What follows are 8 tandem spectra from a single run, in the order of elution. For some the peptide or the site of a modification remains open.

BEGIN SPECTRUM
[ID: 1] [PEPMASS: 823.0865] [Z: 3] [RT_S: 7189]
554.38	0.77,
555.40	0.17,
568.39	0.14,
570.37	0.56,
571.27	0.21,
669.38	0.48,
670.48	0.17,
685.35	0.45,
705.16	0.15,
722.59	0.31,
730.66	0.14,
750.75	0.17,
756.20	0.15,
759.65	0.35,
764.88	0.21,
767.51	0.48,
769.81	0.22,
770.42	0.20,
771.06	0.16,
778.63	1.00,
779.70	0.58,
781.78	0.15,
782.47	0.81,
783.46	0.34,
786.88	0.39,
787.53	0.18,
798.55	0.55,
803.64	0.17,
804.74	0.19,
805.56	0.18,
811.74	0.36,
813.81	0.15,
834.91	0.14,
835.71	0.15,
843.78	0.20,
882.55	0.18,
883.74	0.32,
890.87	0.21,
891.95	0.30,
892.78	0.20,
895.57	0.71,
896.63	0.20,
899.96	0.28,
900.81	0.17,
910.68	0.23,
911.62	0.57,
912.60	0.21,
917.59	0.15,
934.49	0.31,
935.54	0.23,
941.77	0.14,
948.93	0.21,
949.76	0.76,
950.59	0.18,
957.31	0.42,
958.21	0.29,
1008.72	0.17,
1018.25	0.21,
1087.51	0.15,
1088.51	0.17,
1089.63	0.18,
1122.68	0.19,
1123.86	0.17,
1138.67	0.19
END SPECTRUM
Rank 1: no reliable match

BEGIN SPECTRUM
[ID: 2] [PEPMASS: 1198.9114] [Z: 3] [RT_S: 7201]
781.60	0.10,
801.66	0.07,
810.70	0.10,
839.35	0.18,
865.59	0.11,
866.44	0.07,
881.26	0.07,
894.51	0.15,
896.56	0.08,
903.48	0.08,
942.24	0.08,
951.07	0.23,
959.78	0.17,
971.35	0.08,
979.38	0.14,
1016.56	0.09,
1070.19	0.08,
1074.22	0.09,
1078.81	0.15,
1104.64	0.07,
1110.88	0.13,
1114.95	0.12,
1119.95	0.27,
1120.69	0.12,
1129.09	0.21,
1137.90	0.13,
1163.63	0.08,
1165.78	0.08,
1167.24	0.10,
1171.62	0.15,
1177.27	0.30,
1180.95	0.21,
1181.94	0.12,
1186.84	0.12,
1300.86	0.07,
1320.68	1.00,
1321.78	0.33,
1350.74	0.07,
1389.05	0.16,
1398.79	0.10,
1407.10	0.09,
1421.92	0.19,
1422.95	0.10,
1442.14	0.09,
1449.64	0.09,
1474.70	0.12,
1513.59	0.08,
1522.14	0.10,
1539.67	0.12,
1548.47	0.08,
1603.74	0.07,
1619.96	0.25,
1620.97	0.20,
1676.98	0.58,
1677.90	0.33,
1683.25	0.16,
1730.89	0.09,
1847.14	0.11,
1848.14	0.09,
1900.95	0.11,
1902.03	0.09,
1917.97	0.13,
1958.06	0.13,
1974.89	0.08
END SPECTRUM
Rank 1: QTAAQFGDFHVM(ox)VN(deam)NAGLGPTTPIDTITEEQFK - unlikely, 30%; else Q(deam)TAAQFGDFHVM(ox)VNNAGLGPTTPIDTITEEQFK - unlikely, 15%; else QTAAQFGDFHVM(ox)VNN(deam)AGLGPTTPIDTITEEQFK - unlikely, 15%; else QTAAQ(deam)FGDFHVM(ox)VNNAGLGPTTPIDTITEEQFK - unlikely, 5%
Interpreted peaks (top candidate): y6 at 781.60, y7 at 894.51, y9 at 1110.88, y11 at 1320.68, y12 at 1421.92, y14 at 1619.96, y14^2+ at 810.70, y15 at 1676.98, y17 at 1847.14, y18 at 1917.97, y18^2+ at 959.78, y19^2+ at 1016.56, y20^2+ at 1074.22, y25^2+ at 1389.05, y27^2+ at 1474.70, y28^2+ at 1548.47, y31^2+ at 1683.25, b17^2+ at 903.48, b23^2+ at 1186.84, b25^2+ at 1300.86, b16-H2O at 1730.89, b21-H2O^2+ at 1078.81, b27-H2O^2+ at 1398.79, y15^2+ or b15^2+ at 839.35, b18-H2O or y18-NH3 at 1900.95, y11 M+1 at 1321.78, y12 M+1 at 1422.95, y14 M+1 at 1620.97, y17 M+1 at 1848.14

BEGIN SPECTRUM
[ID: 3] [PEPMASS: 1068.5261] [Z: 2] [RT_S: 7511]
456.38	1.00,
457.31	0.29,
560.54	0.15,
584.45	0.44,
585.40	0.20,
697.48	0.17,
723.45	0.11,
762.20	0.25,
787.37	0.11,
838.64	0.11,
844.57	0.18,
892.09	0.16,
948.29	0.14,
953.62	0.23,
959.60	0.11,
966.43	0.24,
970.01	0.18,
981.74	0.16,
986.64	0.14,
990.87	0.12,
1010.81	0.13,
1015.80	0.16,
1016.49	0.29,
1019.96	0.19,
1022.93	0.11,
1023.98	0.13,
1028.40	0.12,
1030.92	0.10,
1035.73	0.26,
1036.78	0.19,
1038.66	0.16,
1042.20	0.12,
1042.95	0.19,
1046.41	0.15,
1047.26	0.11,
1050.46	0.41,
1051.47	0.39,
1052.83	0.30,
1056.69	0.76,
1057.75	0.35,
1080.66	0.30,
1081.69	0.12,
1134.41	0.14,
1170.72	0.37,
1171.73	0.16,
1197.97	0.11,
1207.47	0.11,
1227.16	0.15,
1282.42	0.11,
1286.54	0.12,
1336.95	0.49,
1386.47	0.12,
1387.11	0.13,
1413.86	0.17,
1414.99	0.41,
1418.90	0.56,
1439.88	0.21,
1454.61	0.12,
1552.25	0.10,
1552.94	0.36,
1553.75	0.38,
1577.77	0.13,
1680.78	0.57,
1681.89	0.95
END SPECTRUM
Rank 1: (cam)-LLEFYDQNPDFIQPPSR - likely, 70%
Interpreted peaks: y4 at 456.38, y5 at 584.45, y6 at 697.48, y7 at 844.57, y8 at 959.60, y9 at 1056.69, y10 at 1170.72, y12 at 1413.86, b4 at 560.54, b5 at 723.45, b6 at 838.64, b7 at 966.43, b8 at 1080.66, b11 at 1439.88, b12 at 1552.94, b13 at 1680.78, y9-H2O at 1038.66, y4 M+1 at 457.31, y5 M+1 at 585.40, y9 M+1 at 1057.75, b8 M+1 at 1081.69, y10 M+1 at 1171.73, b12 M+1 at 1553.75

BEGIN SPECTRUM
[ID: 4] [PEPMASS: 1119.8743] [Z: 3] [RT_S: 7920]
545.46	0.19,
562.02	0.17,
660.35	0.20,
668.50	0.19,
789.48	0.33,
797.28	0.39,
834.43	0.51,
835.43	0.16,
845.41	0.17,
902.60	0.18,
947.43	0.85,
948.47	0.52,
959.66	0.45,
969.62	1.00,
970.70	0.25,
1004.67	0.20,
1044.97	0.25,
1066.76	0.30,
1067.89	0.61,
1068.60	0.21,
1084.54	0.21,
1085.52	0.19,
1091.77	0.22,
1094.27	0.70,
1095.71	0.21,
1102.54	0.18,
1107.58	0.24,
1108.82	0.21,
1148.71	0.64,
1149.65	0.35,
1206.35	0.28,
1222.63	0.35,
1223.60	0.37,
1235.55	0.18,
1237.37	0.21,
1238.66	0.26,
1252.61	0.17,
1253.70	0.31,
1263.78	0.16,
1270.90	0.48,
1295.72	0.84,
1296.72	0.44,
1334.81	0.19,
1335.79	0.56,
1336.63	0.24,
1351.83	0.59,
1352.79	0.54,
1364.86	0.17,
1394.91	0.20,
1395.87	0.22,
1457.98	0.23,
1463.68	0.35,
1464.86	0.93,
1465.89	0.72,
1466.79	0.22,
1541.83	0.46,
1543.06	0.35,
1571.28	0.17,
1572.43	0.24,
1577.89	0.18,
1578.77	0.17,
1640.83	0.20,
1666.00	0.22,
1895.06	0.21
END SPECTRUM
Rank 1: M(ox)S(-h2o)NLC(cam)TEIFQLQETSIINDYGIEDEIKR - possible, 55%; else M(ox)SNLC(cam)T(-h2o)EIFQLQETSIINDYGIEDEIKR - unlikely, 15%; else M(ox)SNLC(cam)TE(-h2o)IFQLQETSIINDYGIEDEIKR - unlikely, 15%
From protein: Ribonucleoside-diphosphate reductase (nrdE, A0A0H3KF30)
Interpreted peaks (top candidate): y4 at 545.46, y5 at 660.35, y6 at 789.48, y7 at 902.60, y8 at 959.66, y9^2+ at 562.02, y11 at 1351.83, y12 at 1464.86, y13 at 1577.89, y16 at 1895.06, y18^2+ at 1068.60, y20^2+ at 1206.35, y24^2+ at 1457.98, y26^2+ at 1571.28, b7 at 834.43, b10 at 1222.63, b11 at 1335.79, b11^2+ at 668.50, b12 at 1463.68, y11-NH3 at 1334.81, b8 or b16^2+ at 947.43, b7 M+1 at 835.43, b11 M+1 at 1336.63, y11 M+1 at 1352.79, y12 M+1 at 1465.89, y13 M+1 at 1578.77

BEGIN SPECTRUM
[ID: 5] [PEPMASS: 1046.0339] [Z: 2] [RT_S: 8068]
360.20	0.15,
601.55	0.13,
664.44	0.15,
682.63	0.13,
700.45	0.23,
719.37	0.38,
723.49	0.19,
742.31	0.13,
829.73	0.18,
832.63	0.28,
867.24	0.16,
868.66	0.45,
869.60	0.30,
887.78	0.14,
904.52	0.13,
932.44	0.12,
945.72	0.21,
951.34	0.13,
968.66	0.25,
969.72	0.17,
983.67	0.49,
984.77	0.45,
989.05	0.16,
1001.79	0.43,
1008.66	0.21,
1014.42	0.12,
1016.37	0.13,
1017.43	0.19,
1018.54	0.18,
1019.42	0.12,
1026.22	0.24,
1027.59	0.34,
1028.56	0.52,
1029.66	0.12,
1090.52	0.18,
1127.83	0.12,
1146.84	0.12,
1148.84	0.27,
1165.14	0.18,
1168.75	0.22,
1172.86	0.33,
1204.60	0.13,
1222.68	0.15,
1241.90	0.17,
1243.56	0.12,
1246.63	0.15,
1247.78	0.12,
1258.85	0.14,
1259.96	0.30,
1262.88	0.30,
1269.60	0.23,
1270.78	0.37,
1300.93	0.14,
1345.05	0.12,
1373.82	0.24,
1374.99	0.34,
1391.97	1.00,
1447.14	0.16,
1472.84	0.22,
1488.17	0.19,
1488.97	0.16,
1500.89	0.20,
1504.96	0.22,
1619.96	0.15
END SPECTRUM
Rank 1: TDEQLIENFNTLQDVLAK - likely, 70%
Interpreted peaks: y8 at 887.78, y9 at 1001.79, y10 at 1148.84, y11 at 1262.88, y12 at 1391.97, y13 at 1504.96, b6 at 700.45, b10 at 1204.60

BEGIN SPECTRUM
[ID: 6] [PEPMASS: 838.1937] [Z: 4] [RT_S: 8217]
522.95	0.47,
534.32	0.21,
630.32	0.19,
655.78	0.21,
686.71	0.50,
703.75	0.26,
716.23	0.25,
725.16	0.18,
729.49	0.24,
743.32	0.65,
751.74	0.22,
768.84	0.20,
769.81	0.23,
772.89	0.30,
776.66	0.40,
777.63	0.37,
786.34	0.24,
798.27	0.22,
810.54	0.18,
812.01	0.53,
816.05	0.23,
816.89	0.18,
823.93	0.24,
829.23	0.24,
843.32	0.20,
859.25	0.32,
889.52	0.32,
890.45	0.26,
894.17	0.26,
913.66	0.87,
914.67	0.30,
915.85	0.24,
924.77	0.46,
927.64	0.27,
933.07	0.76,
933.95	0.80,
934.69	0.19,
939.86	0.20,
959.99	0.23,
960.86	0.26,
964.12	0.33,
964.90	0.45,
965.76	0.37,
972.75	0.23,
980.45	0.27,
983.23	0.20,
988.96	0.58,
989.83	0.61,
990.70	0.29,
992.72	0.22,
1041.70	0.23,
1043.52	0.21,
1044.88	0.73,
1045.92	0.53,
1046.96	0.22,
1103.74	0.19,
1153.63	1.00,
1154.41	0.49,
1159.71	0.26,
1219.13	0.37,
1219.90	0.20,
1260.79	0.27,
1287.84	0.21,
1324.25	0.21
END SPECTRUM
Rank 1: FDRDNKPGITN(deam)LISIYAGLTDMPIKDIEAK - probable, 90%; else FDRDN(deam)KPGITNLISIYAGLTDMPIKDIEAK - unlikely, 5%
Mods: deamidation on N11
Monoisotopic mass: 3348.7275 Da
Mass error: +5.4 ppm
From protein: Tryptophan--tRNA ligase (trpS, P67592)
Residues whose order the peaks leave open: F1-D4, N5-K6, P7-T10, N11-I13, I15-Y16, G18-L19, P23-I24, K25-K30
Interpreted peaks (top candidate): y6 at 703.75, y8 at 913.66, y9 at 1044.88, y10 at 1159.71, y11 at 1260.79, y13^2+ at 716.23, y14^2+ at 751.74, y16^2+ at 889.52, y17^2+ at 933.07, y20^2+ at 1103.74, y24^2+ at 1287.84, y24^3+ at 859.25, y26^3+ at 939.86, b4 at 534.32, b6 at 776.66, b17^2+ at 960.86, b22^2+ at 1219.13, b24^2+ at 1324.25, y8 M+1 at 914.67

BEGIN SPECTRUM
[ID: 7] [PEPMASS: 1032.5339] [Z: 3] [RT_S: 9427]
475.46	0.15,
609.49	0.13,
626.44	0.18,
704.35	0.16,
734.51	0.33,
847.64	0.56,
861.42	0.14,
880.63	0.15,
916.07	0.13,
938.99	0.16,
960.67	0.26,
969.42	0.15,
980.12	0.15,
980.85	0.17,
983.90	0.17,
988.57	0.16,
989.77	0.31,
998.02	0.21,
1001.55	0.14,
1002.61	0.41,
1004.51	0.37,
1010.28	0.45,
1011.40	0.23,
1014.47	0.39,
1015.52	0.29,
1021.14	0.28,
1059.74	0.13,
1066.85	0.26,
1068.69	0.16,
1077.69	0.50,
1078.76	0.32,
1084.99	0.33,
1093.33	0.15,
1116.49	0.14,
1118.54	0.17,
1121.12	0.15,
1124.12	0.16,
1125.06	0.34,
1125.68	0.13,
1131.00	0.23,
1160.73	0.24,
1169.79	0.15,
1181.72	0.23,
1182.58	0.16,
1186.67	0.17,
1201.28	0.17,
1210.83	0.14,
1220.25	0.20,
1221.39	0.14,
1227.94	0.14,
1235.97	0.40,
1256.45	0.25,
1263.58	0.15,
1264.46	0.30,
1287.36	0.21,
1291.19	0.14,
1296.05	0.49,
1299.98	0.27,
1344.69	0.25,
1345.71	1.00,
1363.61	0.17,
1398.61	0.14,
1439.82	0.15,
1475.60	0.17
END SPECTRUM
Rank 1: (cam)-LQANAAPIQLPIGAEDEFEAIIDLVEMK - unlikely, 30%
Interpreted peaks: y6 at 734.51, y7 at 847.64, y8 at 960.67, y10 at 1160.73, y18^2+ at 1010.28, y19^2+ at 1066.85, y20^2+ at 1131.00, y22^2+ at 1235.97, b6 at 626.44, b10 at 1077.69, b20^2+ at 1068.69, b21^2+ at 1125.06, b22^2+ at 1181.72, b24^2+ at 1296.05, b27^2+ at 1475.60, b10-H2O or b20-H2O^2+ at 1059.74, b10 M+1 at 1078.76

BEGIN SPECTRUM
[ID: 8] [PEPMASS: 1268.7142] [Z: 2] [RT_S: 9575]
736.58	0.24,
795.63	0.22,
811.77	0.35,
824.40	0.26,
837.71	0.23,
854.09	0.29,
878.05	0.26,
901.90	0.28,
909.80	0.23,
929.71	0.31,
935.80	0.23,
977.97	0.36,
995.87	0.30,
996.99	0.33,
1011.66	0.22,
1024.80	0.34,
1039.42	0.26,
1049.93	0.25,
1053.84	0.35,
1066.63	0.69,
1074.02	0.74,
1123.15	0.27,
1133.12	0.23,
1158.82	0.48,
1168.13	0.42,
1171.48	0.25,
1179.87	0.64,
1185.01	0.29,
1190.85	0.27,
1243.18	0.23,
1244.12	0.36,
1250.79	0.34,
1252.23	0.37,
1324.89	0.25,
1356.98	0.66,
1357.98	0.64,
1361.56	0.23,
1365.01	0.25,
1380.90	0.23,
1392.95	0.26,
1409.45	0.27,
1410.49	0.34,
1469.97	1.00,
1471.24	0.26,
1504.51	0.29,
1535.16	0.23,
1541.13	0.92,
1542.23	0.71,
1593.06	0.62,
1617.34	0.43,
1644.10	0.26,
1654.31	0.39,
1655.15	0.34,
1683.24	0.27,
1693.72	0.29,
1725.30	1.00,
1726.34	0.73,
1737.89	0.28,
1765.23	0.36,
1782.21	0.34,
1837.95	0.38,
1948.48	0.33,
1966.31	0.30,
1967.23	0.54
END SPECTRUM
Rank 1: KVVQDQIALAINEEVLALEAAGIK isolated at M+1 - possible, 40%; else KVVQDQIALAIN(deam)EEVLALEAAGIK - unlikely, 25%
Interpreted peaks (top candidate): y13 at 1356.98, y14 at 1469.97, y15 at 1541.13, y16 at 1654.31, y17 at 1725.30, y19 at 1966.31, b7 at 811.77, b9 at 995.87, b10 at 1066.63, b11 at 1179.87, b18 at 1948.48, b19^2+ at 1039.42, b10-NH3 at 1049.93, b14-NH3 at 1535.16, y13 M+1 at 1357.98, y15 M+1 at 1542.23, y16 M+1 at 1655.15, y17 M+1 at 1726.34

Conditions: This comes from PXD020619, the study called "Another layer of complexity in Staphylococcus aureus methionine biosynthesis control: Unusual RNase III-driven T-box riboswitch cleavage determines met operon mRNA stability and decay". The sample comes from Staphylococcus aureus subsp. aureus str. Newman. Glass-bead lysis, TCEP reduction, iodoacetamide alkylation, tryptic in-solution digest, C18 ZipTip desalting; nanoLC (20 cm C18, 180 min acetonitrile gradient) on Orbitrap Elite/Velos Pro, full scan at 60,000 resolution, top-20 CID MS/MS in ion trap. Experimental condition: strain: Newman; material: cells; medium: chemically defined medium without methionine; treatment: methionine addition after methionine deprivation; dose: 10 mM methionine; time: 60 min after methionine addition; method: Orbitrap Elite, label-free. Enzyme used for proteolysis: trypsin. Fragmented by CID. Expect fragment mass errors of up to 0.5 m/z.